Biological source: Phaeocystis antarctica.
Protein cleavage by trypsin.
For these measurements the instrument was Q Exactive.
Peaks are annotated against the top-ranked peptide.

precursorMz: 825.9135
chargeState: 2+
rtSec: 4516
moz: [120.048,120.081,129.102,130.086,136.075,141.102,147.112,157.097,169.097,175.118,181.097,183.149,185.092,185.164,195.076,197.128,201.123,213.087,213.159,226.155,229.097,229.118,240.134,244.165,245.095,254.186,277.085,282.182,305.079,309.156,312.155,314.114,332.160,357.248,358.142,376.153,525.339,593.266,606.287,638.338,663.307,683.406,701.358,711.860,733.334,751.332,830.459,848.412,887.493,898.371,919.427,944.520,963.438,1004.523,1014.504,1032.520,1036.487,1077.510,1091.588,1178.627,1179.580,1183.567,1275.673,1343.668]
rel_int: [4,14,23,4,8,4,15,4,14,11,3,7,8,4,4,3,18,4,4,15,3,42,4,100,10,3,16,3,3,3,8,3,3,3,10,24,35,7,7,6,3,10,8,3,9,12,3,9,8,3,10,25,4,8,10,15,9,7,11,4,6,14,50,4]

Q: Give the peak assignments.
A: immonium F (120.08), y1-H2O (129.10), y1-NH3 (130.09), int(AP-CO) (141.10), y1 (147.11), int(PS-CO) (157.10), int(AP) (169.10), int(PS) (185.09), a2 (201.12), y2-H2O (226.16), b2 (229.12), int(APA) (240.13), y2 (244.17), int(M[Oxidation]P) (245.10), int(EM[Oxidation]) (277.09), int(PAI) (282.18), b3-CH4SO (312.16), int(PSF) (332.16), y3 (357.25), b3-H2O (358.14), b3 (376.15), y5 (525.34), y13(2+) (638.34), y7 (683.41), y14(2+) (711.86), y9 (887.49), y10 (944.52), y11 (1091.59), y12 (1178.63), y13 (1275.67), b14-CH4SO (1343.67)

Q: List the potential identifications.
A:
#1 VEM[Oxidation]PSFGGFSAPAIPK - 99%

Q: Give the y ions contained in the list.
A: y1, y2, y3, y5, y7, y9, y10, y11, y12, y13 and y14.